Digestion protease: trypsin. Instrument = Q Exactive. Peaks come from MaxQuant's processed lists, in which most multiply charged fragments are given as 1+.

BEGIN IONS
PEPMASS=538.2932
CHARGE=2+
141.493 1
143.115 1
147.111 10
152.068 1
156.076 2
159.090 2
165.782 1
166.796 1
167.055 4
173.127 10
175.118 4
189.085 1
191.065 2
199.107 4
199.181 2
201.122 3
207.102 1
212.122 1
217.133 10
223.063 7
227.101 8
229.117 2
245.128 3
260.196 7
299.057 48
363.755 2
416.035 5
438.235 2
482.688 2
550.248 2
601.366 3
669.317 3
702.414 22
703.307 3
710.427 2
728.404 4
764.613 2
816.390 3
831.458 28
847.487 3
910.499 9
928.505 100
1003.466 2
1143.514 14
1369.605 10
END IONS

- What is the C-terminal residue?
  It is lysine (K).

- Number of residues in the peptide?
  Peptide length = 9 residues.

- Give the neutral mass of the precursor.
  Neutral mass: 1074.572 Da; formula: (m/z − 1.00728) × 2.

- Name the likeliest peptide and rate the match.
  FPETNNILK
Match probability: 99%

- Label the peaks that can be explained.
  928.51 (y8), 831.46 (y7), 702.41 (y6), 147.11 (y1), 217.13 (a2), 910.50 (y8-H2O), 227.10 (PE internal), 260.20 (y2), 199.11 (PE-CO internal), 703.31 (b6), 601.37 (y5), 816.39 (b7), 669.32 (PETNNI internal), 245.13 (b2)